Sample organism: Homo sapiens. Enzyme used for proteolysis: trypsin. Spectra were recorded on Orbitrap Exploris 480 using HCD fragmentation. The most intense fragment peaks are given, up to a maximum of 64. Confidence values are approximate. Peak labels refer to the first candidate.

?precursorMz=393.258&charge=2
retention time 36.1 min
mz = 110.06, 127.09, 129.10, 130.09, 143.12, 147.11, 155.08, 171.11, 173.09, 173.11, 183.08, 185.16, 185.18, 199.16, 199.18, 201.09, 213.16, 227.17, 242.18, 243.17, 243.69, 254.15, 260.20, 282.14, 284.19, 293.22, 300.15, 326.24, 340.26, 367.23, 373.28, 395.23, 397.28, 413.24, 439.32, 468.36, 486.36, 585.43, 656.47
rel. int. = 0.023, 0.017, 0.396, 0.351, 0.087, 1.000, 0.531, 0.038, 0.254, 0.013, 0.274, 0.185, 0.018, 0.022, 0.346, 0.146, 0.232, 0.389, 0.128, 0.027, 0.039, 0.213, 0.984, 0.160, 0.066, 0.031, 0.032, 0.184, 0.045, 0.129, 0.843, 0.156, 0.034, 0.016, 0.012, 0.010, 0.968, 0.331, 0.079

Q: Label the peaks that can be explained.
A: 129.10 (y1-H2O), 130.09 (y1-NH3), 143.12 (internal AV-CO), 147.11 (y1), 171.11 (internal AV), 173.09 (a2), 183.08 (b2-H2O), 185.16 (internal VL-CO), 199.18 (internal LL-CO), 201.09 (b2), 213.16 (internal VL), 227.17 (internal LL), 242.18 (y2-H2O), 243.17 (y2-NH3), 243.69 (y4++), 260.20 (y2), 282.14 (b3-H2O), 284.19 (internal AVL), 293.22 (y5++), 300.15 (b3), 326.24 (internal VLL), 340.26 (internal LLL), 373.28 (y3), 395.23 (b4-H2O), 397.28 (internal AVLL), 413.24 (b4), 439.32 (internal VLLL), 486.36 (y4), 585.43 (y5), 656.47 (y6)

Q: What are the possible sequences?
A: EAVLLLK
Est. probability: 99%
Runners-up: none found

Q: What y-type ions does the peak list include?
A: y1, y2, y3, y4, y5 and y6.

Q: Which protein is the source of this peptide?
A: Large ribosomal subunit protein uL4 (RPL4, P36578), residues 166 to 172.